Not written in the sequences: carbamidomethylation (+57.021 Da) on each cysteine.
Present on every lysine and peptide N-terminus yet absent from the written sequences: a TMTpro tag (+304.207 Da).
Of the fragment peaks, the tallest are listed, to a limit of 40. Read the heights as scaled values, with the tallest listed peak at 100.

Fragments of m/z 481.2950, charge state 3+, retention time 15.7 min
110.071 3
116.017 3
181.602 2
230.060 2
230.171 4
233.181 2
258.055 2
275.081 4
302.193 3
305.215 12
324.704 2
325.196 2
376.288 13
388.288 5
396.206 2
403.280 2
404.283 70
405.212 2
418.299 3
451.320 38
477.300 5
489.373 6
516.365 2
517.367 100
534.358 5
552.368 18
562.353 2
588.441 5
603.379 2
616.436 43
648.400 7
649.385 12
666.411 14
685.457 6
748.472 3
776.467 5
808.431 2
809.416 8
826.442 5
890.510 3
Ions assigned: 517.367 = b2+, 404.283 = b1+, 616.436 = b3+, 451.320 = y1+, 552.368 = y2+, 666.411 = y3+, 376.288 = a1+, 649.385 = y3-NH3+, 305.215 = tag ion, 809.416 = y4-NH3+, 648.400 = y3-H2O+, 489.373 = a2+, 588.441 = a3+, 776.467 = b4+, 826.442 = y4+, 534.358 = y2-H2O+, 275.081 = internal CN, 748.472 = a4+, 890.510 = b5+, 405.212 = y4-NH3++, 808.431 = y4-H2O+, 324.704 = y3-H2O++, 325.196 = y3-NH3++
Candidates:
1. VIVCNTK: 99%
Mods: only the fixed ones
Chemical formula: C51[13C]14H114N12[15N]4O17S
Precursor mass error: +0.8 ppm
Backbone bonds with an ion: 6 of 6
Precursor neutral mass: 1440.863 Da

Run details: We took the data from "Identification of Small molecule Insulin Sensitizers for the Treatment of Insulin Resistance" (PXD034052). The sample is from Mus musculus. Reduction, alkylation, SP3 cleanup, trypsin/Lys-C digestion, TMTpro-16plex labelling, pooling, basic pH reverse-phase fractionation (24 fractions, 12 analysed), stage-tip desalting, LC-MS/MS on Orbitrap Eclipse. Sample conditions: multiplex: pooled TMTpro-16plex channels of mixed experimental conditions. Digestion protease: trypsin. The spectra come from Orbitrap Eclipse, and fragmentation was by HCD.